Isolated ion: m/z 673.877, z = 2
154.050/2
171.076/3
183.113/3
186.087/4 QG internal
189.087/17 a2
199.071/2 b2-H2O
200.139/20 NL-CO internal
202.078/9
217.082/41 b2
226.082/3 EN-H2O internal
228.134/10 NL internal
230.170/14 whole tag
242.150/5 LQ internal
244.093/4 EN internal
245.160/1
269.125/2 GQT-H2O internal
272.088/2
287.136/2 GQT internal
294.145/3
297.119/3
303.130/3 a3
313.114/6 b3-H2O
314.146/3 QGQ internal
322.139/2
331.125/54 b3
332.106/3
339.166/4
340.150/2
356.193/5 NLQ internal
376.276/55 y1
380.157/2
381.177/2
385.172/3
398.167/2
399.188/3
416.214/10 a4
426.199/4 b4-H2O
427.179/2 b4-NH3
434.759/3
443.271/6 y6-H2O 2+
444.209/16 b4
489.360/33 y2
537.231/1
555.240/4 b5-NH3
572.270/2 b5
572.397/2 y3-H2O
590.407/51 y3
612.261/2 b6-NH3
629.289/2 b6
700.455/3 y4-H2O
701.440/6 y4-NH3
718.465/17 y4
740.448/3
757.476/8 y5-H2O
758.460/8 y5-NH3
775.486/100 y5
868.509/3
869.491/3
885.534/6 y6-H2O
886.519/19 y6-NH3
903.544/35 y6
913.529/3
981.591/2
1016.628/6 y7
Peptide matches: {"SENLQGQTLK(tmt)": 0.99}
Modifications: a TMT 6/10/11-plex tag on K10; Theoretical neutral mass: 1345.7404 Da; Share of listed intensity explained: 90%; Bond coverage: 8 of 9; Stretches of unproven order: S1-E2

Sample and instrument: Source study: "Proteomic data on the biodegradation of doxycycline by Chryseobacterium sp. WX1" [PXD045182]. The sample is from Chryseobacterium sp. P567. Recorded for this sample: strain: WX1; material: cells; time: 24 h; medium: doxycycline degradation medium. The proteins underwent trypsin digestion. The peptide ions were fragmented by HCD; the mass spectrometer was Orbitrap Exploris 480.